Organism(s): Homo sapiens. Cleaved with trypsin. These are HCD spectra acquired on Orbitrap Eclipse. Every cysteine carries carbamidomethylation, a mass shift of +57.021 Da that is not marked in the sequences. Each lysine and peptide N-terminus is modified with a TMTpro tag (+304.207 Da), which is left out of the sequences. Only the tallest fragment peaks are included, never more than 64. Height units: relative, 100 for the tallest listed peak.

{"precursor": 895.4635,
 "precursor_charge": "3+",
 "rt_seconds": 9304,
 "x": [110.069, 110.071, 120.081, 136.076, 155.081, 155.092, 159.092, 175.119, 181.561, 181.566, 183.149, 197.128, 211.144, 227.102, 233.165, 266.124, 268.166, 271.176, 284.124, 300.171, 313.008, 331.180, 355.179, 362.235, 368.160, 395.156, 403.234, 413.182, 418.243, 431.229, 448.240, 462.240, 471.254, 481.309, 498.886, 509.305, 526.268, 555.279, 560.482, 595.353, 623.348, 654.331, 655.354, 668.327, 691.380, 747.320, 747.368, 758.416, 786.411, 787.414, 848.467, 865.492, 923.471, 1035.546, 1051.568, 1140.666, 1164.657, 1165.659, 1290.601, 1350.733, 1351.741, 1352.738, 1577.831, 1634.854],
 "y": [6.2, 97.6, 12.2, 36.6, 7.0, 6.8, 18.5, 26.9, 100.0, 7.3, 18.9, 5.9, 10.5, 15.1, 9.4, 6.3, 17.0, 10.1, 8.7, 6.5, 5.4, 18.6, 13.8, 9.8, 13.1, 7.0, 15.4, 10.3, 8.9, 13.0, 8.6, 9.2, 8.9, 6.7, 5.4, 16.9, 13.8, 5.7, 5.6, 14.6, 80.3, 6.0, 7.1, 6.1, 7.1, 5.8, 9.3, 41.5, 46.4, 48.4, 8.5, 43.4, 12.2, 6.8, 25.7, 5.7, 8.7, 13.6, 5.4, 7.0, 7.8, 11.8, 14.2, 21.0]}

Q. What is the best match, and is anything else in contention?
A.
#1 GFNYHQGPEWLWPIGYFLR [firm]

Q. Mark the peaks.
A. y1 at 175.119, y5 at 655.354, y7 at 865.492, y8 at 1051.568, y9 at 1164.657, y10 at 1350.733, b1 at 362.235, b2 at 509.305, b3 at 623.348, b4 at 786.411, b5 at 923.471, b5(2+) at 462.240, b6(2+) at 526.268, y2-NH3 at 271.176, y3-NH3 at 418.243, y7-NH3 at 848.467, a2 at 481.309, a3 at 595.353, a4 at 758.416, internal-GP at 155.081, internal-PI-CO at 183.149, internal-PI at 211.144, internal-PE at 227.102, internal-HQ at 266.124, internal-PIG at 268.166, internal-GPE at 284.124, internal-WL at 300.171, internal-GYF at 368.160, internal-PEW at 413.182, internal-PIGY at 431.229, internal-PIGYFL at 691.380, immonium H at 110.071, immonium F at 120.081, immonium Y at 136.076, immonium W at 159.092, y10+i at 1351.741, y10+2i at 1352.738

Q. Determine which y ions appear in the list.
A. y1, y5, y7, y8, y9 and y10.

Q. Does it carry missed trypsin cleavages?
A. None present.